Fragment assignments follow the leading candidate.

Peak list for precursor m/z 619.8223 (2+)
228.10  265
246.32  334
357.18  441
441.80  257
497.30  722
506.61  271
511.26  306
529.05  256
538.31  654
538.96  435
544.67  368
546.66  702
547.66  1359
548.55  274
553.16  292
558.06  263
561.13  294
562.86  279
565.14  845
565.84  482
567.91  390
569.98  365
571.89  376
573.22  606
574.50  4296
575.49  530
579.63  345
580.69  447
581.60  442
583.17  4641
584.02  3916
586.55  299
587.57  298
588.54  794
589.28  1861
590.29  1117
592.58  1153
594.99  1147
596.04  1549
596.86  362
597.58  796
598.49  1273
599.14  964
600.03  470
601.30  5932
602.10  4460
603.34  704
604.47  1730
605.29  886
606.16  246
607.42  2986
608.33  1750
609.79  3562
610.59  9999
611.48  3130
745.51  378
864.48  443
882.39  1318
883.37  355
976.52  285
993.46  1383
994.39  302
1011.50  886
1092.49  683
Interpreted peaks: 246.32 y2; 745.51 y6; 882.39 y7; 441.80 y7++; 1011.50 y8; 562.86 y9++; 993.46 b8; 1092.49 b9; 604.47 b5-H2O; 976.52 b8-NH3; 610.59 parent-H2O++; 883.37 y7 iso1
Interpretation: NLEHQLEEVK (0.99)
Modifications: none; Formula: C53H87N15O19; Mass error: -0.2 ppm; Share of listed intensity explained: 23%; Bonds covered: 6 of 9; Protein's organism: Saccharomyces cerevisiae; Measured neutral mass: 1237.630 Da

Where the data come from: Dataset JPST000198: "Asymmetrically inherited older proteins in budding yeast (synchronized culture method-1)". The sample was prepared from Saccharomyces cerevisiae. Experimental condition: material: daughter cells; treatment: alpha-factor synchronization; time: one cell cycle after G1 release; fraction: fraction 5. Proteins were proteolysed with trypsin. Tandem mass spectra were obtained on LTQ Orbitrap. Low-resolution MS/MS; allow 0.5 m/z on fragment masses.